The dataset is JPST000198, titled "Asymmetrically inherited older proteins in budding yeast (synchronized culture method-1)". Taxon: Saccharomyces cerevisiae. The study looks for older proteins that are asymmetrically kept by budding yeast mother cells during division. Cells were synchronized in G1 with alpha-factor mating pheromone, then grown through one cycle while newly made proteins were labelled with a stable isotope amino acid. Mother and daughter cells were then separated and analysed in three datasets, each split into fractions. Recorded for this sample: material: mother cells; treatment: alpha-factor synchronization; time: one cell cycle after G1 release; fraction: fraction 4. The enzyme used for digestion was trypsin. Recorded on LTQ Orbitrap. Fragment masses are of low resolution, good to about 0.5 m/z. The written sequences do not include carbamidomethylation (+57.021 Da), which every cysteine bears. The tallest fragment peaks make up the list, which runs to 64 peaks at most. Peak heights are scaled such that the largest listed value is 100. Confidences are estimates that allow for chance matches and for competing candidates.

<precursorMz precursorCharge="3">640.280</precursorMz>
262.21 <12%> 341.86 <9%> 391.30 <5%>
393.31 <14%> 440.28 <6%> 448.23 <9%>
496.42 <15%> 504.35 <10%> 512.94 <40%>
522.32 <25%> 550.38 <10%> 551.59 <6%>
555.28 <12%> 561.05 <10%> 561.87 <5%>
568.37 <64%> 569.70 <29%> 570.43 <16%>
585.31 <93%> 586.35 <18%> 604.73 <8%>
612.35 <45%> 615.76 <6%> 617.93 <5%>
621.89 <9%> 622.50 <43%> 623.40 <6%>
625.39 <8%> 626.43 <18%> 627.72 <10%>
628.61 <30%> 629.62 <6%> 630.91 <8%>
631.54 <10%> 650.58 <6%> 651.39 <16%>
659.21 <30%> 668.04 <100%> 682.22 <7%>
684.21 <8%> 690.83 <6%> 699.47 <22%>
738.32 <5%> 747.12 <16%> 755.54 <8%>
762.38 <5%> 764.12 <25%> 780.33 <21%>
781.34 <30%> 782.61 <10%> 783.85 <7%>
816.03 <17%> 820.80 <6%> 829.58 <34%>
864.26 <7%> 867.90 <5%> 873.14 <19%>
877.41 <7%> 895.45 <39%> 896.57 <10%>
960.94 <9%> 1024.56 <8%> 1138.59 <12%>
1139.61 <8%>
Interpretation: AHYNVPVNEDEEEMSR
How sure: almost certain, 99%
Mods: none; Calculated monoisotopic mass: 1917.8163 Da; Measured neutral mass: 1917.818 Da; Residues the ladder does not order: A1-V5, N8-E9
Fragment annotation: 668.04 [y11^2+], 585.31 [b5], 512.94 [y8^2+ or b9^2+], 895.45 [y7 or b8], 829.58 [b14^2+], 781.34 [b7], 569.70 [y9^2+], 764.12 [b13^2+], 522.32 [y4], 699.47 [b12^2+], 780.33 [y6], 873.14 [b15^2+], 586.35 [b5 M+1], 651.39 [y5], 570.43 [b10^2+], 393.31 [y3], 1138.59 [y9], 262.21 [y2], 341.86 [b6^2+], 448.23 [b8^2+ or y7^2+], 1024.56 [b9], 762.38 [y6-H2O]